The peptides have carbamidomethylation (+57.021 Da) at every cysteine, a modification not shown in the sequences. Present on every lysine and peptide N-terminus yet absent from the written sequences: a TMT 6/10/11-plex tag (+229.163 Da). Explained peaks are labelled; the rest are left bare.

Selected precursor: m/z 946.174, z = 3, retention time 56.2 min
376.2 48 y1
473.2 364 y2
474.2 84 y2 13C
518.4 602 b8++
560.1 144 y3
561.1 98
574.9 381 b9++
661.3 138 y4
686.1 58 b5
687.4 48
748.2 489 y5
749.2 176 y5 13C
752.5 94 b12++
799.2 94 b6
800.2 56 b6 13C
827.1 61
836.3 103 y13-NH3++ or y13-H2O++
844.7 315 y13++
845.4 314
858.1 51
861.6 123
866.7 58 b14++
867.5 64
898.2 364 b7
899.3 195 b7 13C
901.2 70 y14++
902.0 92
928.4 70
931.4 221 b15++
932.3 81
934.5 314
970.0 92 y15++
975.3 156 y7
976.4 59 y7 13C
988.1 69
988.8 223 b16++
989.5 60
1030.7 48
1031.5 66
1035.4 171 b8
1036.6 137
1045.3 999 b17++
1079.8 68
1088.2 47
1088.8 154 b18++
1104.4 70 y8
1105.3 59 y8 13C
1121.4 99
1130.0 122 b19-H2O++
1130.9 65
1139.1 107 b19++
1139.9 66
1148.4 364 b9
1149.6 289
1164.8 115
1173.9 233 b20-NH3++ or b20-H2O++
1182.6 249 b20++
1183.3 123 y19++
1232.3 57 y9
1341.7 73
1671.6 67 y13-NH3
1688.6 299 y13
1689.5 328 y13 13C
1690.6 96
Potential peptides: {"PGSSQLVHIPEETQENISTSPK": 0.99}
Modified residues: only the fixed ones | Calculated monoisotopic mass: 2835.5020 Da | Explained intensity: 75% | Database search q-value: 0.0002 | Protein: Phospholipid phosphatase-related protein type 4 (Plppr4, Q7TME0) | Position in protein: 530-551 | Protein's organism: Mus musculus | Observed mass: 2835.500 Da

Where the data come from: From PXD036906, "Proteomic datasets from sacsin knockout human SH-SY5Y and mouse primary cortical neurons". Sampled organism(s): Mus musculus. Proteins were subjected to digestion with trypsin. Peptide fragmentation: CID. MS2 resolution: low (0.5 m/z tolerance).